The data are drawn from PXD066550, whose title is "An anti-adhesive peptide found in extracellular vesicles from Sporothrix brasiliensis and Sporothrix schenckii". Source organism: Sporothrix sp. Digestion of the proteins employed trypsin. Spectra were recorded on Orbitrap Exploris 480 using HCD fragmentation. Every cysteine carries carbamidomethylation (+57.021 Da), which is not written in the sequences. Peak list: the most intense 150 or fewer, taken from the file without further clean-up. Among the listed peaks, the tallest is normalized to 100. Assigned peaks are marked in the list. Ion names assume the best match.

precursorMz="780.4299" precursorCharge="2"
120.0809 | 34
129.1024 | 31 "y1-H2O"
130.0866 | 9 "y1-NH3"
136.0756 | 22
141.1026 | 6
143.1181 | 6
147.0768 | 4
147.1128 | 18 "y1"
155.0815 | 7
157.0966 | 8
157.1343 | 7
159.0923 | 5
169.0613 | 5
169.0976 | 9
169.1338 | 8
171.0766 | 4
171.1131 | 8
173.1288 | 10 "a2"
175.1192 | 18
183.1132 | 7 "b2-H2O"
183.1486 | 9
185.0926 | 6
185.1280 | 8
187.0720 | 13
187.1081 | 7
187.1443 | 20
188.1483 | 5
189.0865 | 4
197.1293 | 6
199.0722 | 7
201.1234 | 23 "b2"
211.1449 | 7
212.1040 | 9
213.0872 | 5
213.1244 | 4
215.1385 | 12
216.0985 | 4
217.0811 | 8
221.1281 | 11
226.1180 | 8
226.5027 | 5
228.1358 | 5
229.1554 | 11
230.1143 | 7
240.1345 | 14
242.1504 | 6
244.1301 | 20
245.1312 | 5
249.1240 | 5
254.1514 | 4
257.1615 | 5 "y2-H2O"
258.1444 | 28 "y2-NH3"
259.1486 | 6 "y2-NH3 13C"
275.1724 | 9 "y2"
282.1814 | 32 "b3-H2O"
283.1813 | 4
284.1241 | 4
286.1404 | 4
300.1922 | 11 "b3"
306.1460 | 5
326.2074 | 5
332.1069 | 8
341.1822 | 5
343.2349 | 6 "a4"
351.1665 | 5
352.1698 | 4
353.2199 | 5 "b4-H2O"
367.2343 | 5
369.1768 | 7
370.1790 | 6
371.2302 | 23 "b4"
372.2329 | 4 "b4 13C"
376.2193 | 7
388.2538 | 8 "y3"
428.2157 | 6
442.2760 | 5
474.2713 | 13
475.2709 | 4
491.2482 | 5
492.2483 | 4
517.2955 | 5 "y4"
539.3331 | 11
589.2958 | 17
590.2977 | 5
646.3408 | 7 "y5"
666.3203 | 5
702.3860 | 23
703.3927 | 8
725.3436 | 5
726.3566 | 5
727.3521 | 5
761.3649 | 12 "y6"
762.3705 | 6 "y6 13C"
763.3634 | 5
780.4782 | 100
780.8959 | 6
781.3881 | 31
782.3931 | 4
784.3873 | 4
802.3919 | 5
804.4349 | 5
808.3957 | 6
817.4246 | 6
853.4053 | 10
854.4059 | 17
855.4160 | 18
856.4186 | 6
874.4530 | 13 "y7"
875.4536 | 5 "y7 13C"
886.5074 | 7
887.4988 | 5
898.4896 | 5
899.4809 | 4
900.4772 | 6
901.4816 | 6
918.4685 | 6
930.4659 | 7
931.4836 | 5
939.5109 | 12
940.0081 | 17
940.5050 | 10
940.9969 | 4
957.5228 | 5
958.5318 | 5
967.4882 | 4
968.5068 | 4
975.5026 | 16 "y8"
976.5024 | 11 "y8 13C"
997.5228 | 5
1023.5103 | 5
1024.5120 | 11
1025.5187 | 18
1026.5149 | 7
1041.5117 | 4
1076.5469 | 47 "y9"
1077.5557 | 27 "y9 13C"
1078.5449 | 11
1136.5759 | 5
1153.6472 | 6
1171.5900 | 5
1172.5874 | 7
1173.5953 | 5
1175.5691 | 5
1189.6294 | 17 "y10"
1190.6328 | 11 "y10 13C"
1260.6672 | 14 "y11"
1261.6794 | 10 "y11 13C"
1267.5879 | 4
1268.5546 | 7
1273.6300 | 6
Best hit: LSVAITTLDEELQK
ID confidence: 0.99
Molecular formula: C68H118N16O25 | Theoretical neutral mass: 1558.8454 Da | Mass error: -0.1 ppm | Intensity explained: 30% | Bond coverage: 12 of 13 | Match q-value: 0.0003 | Order not shown by the fragments: L1-S2
Probable co-eluting peptide: EGVTFGIGASFDTQK, charge 2, m/z 778.88; its peaks: 187.0720: b2, 286.1404: b3, 376.2193: y3, 491.2482: y4, 725.3436: y6, 853.4053: y8, 1023.5103: y10